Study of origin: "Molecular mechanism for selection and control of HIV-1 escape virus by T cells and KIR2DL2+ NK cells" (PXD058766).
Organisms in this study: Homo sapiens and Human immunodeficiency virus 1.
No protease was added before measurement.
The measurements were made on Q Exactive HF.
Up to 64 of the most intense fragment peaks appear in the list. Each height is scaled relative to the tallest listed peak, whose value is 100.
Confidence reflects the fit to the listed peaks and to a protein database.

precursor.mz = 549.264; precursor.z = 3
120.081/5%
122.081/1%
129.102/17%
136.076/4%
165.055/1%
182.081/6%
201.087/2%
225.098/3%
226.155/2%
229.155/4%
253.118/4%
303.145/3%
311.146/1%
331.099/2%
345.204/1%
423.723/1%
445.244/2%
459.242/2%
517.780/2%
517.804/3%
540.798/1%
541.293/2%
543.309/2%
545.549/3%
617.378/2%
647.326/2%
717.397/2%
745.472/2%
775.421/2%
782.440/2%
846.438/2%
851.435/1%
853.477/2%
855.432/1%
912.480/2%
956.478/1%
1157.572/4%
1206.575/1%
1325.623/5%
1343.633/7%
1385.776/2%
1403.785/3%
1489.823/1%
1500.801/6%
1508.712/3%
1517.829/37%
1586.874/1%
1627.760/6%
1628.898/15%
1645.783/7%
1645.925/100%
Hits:
1. HSYTPTTSRSPQHF (90%)
Bond coverage: 4 of 13
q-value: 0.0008
From protein: Actin-binding LIM protein 1 (ABLIM1, O14639)
Position in protein: 464-477
Species: Homo sapiens
Precursor neutral mass: 1644.770 Da
Annotated peaks: 120.081 immonium F; 136.076 immonium Y; 225.098 b2; 303.145 y2; 1157.572 y10; 1325.623 b12-H2O; 1343.633 b12; 1508.712 y13